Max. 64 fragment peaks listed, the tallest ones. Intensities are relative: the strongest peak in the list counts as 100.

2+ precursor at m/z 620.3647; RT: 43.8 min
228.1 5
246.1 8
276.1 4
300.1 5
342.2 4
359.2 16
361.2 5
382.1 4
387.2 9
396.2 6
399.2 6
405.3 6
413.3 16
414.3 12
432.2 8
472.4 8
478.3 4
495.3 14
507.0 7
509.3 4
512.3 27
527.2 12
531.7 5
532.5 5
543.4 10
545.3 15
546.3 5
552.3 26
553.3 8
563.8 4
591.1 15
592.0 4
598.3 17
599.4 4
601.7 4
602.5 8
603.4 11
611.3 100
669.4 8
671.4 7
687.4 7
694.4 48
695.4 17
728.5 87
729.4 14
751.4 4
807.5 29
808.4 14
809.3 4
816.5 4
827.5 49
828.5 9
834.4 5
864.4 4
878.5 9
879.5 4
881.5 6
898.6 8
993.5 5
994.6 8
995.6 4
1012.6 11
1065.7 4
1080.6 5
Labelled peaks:
246.1 → y2
359.2 → y3
472.4 → y4
543.4 → y5
671.4 → y6
728.5 → y7
827.5 → y8
898.6 → y9
1012.6 → y10
507.0 → y10^2
563.8 → y11^2
228.1 → b2
342.2 → b3
413.3 → b4
512.3 → b5
994.6 → b10
1065.7 → b11
396.2 → b4-NH3
495.3 → b5-NH3
552.3 → b6-NH3
751.4 → b8-NH3
864.4 → b9-NH3
669.4 → a7
611.3 → precursor-H2O^2
553.3 → b6-NH3 13C
729.4 → y7 13C
828.5 → y8 13C
First choice: INNAVGQALLAR
Probability: 99%
Calculated mass: 1238.7095 Da
Matched intensity: 59%
Organism: Acidithiobacillus caldus

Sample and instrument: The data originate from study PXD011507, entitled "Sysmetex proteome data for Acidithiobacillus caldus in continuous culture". Source organism: Acidithiobacillus caldus. Proteins were digested with trypsin. The fragmentation method was CID, and the measurements were made on LTQ Orbitrap Elite. Fragment masses are of low resolution, good to about 0.5 m/z.